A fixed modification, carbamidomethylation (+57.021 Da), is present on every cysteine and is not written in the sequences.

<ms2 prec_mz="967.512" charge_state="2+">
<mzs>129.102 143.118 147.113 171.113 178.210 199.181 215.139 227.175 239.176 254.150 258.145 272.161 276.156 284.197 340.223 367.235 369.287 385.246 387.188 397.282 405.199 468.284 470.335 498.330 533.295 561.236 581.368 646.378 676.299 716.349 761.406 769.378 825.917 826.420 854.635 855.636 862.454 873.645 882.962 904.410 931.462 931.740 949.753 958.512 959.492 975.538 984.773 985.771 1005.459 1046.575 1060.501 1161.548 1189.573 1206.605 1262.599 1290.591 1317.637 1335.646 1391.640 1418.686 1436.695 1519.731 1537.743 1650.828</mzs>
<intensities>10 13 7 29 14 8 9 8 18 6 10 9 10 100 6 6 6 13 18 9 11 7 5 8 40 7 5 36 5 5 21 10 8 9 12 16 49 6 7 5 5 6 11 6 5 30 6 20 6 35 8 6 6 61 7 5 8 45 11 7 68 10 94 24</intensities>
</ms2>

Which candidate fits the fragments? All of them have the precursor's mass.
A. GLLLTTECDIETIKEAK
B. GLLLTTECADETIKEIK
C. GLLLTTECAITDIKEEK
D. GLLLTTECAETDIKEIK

Answer: C
The b and y ion matches total 13 for A, 15 for B, 21 for C and 16 for D.

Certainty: very strong, 99%
Ions assigned: 129.10 (y1-H2O); 143.12 (a2); 147.11 (y1); 171.11 (b2); 199.18 (int LL-CO); 215.14 (int LT); 227.18 (int LL); 258.15 (y2-H2O); 276.16 (y2); 284.20 (b3); 369.29 (a4); 387.19 (y3-H2O); 397.28 (b4); 405.20 (y3); 470.34 (a5); 498.33 (b5); 533.30 (y4); 581.37 (b6-H2O); 646.38 (y5); 761.41 (y6); 769.38 (y13++); 825.92 (y14++); 826.42 (y14++ iso1); 862.45 (y7); 958.51 (parent-H2O++); 959.49 (b9); 975.54 (y8); 1046.58 (y9); 1189.57 (y10-NH3); 1206.61 (y10); 1317.64 (y11-H2O); 1335.65 (y11); 1418.69 (y12-H2O); 1436.70 (y12); 1519.73 (y13-H2O); 1537.74 (y13); 1650.83 (y14)